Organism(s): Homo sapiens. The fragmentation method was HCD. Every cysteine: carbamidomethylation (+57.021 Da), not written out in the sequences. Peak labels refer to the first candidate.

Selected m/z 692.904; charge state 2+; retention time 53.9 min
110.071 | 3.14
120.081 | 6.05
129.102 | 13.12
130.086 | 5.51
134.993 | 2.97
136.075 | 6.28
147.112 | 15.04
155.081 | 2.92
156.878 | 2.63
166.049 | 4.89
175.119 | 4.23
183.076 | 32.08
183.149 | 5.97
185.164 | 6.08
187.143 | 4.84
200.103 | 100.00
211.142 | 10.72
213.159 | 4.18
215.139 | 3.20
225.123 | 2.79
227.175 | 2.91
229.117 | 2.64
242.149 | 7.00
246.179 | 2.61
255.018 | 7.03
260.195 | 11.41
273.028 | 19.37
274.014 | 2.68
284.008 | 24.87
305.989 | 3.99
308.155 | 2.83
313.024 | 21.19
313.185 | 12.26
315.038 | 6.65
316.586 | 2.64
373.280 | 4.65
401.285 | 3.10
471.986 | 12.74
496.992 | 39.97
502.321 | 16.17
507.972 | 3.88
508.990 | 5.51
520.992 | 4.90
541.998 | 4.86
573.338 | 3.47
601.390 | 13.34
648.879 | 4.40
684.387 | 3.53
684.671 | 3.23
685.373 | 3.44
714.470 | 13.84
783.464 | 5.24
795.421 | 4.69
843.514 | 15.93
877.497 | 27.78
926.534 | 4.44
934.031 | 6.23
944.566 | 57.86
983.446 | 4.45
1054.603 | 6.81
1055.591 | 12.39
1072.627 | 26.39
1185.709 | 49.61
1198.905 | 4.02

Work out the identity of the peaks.
y1 +K 147.112, y2 +L 260.195, y3 +I 373.280, y4 +E 502.321, y5 +V 601.390, y6 +L 714.470, y7 +E 843.514, y8 +T 944.566, y9 +Q 1072.627, y10 +L 1185.709, b2 +AQ 200.103, b3 +L 313.185, y1-H2O 129.102, y1-NH3 130.086, y9-H2O 1054.603, y9-NH3 1055.591, y11-NH3²⁺ 648.879, b2-NH3 183.076, p-NH3²⁺ 684.387, LV-CO internal 185.164, LV internal 213.159, IL internal 227.175, VE internal 229.117, QL internal 242.149

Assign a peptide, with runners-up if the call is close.
AQLQTELVEILK (99%)

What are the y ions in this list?
y1, y2, y3, y4, y5, y6, y7, y8, y9 and y10.

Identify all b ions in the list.
b2 and b3.

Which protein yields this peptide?
Cullin-5 (CUL5, Q93034), residues 732 to 743.

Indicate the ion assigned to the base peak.
m/z 200.103 is due to b2, that is, the first 2 residues (AQ), charge 1+.